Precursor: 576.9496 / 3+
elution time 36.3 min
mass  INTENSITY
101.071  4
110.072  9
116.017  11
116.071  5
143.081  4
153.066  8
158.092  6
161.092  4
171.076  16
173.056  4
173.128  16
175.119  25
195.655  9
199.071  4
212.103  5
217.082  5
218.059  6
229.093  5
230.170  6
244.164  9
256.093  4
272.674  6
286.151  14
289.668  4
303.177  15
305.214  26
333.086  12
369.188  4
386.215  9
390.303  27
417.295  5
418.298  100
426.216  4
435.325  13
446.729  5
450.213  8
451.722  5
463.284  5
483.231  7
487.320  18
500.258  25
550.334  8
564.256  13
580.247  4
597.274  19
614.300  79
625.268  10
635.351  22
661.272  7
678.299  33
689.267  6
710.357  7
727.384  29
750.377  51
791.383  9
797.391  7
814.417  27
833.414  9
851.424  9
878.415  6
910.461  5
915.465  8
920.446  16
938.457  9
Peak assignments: y1 +R = 175.119, y2 +Q = 303.177, y3 +M[Oxidation] = 450.213, y4 +N = 564.256, y5 +N = 678.299, y6 +L = 791.383, y7 +S = 878.415, b1 +[TMTpro]-L = 418.298, b3 +C[Carbamidomethyl]G = 635.351, b4 +D = 750.377, b5 +T = 851.424, b6 +S = 938.457, y1-NH3 = 158.092, y2-NH3 = 286.151, y3-CH4SO = 386.215, y4-CH4SO = 500.258, y5-CH4SO = 614.300, y5-NH3 = 661.272, y6-CH4SO = 727.384, y7-CH4SO = 814.417, y8-CH4SO = 915.465, b5-H2O = 833.414, b6-H2O = 920.446, a1 = 390.303, a2 = 550.334, a6 = 910.461, internal GD = 173.056, internal DT-H2O = 199.071, internal DT = 217.082, internal C[Carbamidomethyl]G = 218.059, internal NN = 229.093, internal C[Carbamidomethyl]GD = 333.086, Imm-Q = 101.071, intact tag = 305.214
Plausible peptides:
- [TMTpro]-LC[Carbamidomethyl]GDTSLNNM[Oxidation]QR, very strong
Modified residues: a TMTpro tag on the N-terminus, carbamidomethylation on C2 and oxidation on M10 | Elemental formula: C62[13C]7H118N20[15N]2O25S2 | Matched intensity: 73% | Bonds covered: 10 of 11 | Protein match: Importin-5 (IPO5, O00410) | Taxon: Homo sapiens

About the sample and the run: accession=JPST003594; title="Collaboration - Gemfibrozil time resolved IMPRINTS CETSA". The origin of the sample is Homo sapiens. Sample details: strain: PC3; fraction: 8. Proteins were proteolysed with trypsin. Mass spectrometer Q Exactive, fragmentation HCD.